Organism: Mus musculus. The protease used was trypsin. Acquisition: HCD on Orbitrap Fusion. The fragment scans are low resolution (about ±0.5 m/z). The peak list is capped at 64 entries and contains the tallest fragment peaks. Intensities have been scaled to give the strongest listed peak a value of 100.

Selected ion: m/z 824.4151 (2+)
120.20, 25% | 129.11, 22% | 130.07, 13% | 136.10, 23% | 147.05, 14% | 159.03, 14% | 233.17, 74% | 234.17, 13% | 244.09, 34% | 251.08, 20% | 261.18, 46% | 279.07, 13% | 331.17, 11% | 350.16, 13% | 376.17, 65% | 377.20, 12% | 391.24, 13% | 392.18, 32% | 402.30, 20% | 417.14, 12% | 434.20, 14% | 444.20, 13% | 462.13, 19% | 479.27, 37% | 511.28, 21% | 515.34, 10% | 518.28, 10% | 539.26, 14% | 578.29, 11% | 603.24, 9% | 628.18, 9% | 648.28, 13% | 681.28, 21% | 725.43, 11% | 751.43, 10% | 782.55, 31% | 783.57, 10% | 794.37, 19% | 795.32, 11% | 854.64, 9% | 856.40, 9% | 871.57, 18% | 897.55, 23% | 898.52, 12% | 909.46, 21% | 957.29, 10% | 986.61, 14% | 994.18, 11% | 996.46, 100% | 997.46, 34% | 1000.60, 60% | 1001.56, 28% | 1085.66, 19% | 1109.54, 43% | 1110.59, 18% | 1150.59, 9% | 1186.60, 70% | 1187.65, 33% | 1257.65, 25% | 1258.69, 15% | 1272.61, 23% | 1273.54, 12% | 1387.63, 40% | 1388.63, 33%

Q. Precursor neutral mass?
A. 1646.816 Da, calculated as (m/z − 1.00728) × 2.

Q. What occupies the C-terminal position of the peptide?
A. Residue: lysine (K).

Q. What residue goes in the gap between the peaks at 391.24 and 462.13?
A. They sit 70.89 apart, and that matches alanine (A) (residue mass 71.04).

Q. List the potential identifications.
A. {"GGEFAWCDGPLLAALK": "99%"}

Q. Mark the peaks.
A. imm(F) = 120.20 | y1-H2O = 129.11 | y1 = 147.05 | imm(W) = 159.03 | b3 = 244.09 | y3 = 331.17 | b4 = 391.24 | y8^2 = 392.18 | y4 = 402.30 | a5 = 434.20 | b5-H2O = 444.20 | b5 = 462.13 | y5 = 515.34 | b6 = 648.28 | y7 = 725.43 | b7 = 751.43 | y8 = 782.55 | y8+i = 783.57 | y9 = 897.55 | y9+i = 898.52 | y10 = 1000.60 | y10+i = 1001.56 | y11 = 1186.60 | y11+i = 1187.65 | y12 = 1257.65 | y12+i = 1258.69

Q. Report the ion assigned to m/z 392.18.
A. Peak at m/z 392.18, assigned y8^2: the last 8 residues (GPLLAALK), charge 2+.

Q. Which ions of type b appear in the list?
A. b3, b4, b5, b6 and b7.

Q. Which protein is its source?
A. Midasin (Mdn1, A2ANY6), residues 1795 to 1810.

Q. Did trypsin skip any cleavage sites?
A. The peptide contains none.